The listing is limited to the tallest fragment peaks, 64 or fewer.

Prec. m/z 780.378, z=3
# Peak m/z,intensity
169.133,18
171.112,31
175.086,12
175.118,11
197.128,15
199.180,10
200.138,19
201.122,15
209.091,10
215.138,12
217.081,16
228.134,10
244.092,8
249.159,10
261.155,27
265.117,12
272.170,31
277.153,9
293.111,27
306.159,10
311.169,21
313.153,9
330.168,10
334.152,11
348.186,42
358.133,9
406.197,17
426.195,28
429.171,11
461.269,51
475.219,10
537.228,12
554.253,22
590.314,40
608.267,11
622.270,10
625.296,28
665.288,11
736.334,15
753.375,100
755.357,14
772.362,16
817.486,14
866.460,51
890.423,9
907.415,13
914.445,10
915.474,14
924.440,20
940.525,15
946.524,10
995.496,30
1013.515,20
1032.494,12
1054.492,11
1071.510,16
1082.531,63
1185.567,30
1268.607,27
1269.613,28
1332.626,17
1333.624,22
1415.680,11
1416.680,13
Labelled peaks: 169.133 int. PV-CO; 171.112 b2; 197.128 int. PV; 201.122 int. LS; 217.081 int. SE; 244.092 int. DQ; 249.159 int. IY-CO; 261.155 y2; 265.117 int. YE-CO; 277.153 int. IY; 293.111 int. YE; 306.159 int. FW-CO; 311.169 int. PVN; 330.168 int. SEI; 334.152 int. FW; 348.186 y3; 358.133 int. NDQ; 406.197 int. EIY; 426.195 int. PVND; 429.171 int. NDQA; 461.269 y4; 554.253 int. PVNDQ; 590.314 y5; 625.296 int. PVNDQA; 753.375 y6; 866.460 y7; 907.415 b9-NH3; 924.440 b9; 995.496 y8; 1071.510 b10; 1082.531 y9; 1268.607 y10; 1269.613 y10 M+1; 1415.680 y11; 1416.680 y11 M+1
Sequence: GIEPVNDQAFWSEIYELSNK
Match confidence: secure
Mods: none; Formula: C106H155N25O35; Intensity explained: 68%; Bonds covered: 11 of 19; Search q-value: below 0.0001; Measured neutral mass: 2338.112 Da

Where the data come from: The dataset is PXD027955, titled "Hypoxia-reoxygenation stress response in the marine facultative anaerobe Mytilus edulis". Derived from Mytilus edulis. Sample details: material: digestive gland mitochondria; extract: phosphoprotein enrichment; treatment: normoxic control. Digestion was done with trypsin. These spectra were measured on Q Exactive.